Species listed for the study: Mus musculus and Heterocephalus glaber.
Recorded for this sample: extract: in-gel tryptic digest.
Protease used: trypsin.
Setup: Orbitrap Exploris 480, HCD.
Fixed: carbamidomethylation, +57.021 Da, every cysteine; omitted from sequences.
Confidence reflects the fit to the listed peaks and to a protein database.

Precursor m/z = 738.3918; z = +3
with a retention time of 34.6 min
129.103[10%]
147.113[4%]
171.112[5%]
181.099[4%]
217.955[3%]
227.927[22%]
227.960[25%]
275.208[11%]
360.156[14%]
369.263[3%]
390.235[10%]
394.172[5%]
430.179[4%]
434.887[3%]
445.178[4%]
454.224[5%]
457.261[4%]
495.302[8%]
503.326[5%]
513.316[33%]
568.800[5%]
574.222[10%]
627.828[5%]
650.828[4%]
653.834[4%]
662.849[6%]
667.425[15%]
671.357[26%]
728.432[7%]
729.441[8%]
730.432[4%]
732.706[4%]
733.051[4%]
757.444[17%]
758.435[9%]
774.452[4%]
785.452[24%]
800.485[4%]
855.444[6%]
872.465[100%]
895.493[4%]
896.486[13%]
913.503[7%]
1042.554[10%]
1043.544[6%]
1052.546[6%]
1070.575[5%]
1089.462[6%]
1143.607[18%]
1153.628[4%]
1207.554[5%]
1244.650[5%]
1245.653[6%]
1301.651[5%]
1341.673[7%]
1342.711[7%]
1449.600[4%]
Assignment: RIVGSPFDPTTEQGPQIDKK
P(correct): 99%
PTMs: none
Molecular formula: C97H157N27O32
Error: +2.2 ppm
Matched intensity: 67%
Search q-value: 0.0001
Precursor neutral mass: 2212.154 Da
Stretches of unproven order: R1-V3, G4-S5, P6-F7, P15-Q16
Peak labels: 129.10 = y1-H2O | 147.11 = y1 | 275.21 = y2 | 360.16 = internal PFD | 369.26 = b3 | 390.24 = y3 | 457.26 = y8++ | 495.30 = b5-H2O | 503.33 = y4 | 513.32 = b5 | 650.83 = b12++ | 662.85 = y12-NH3++ | 671.36 = y12++ | 728.43 = y6 | 729.44 = a7 | 732.71 = prec-NH3+++ | 757.44 = b7 | 785.45 = y7 | 855.44 = b8-NH3 | 872.47 = b8 | 895.49 = y8-H2O | 896.49 = y8-NH3 | 913.50 = y8 | 1042.55 = y9 | 1052.55 = b10-H2O | 1070.58 = b10 | 1143.61 = y10 | 1244.65 = y11 | 1245.65 = y11 isotope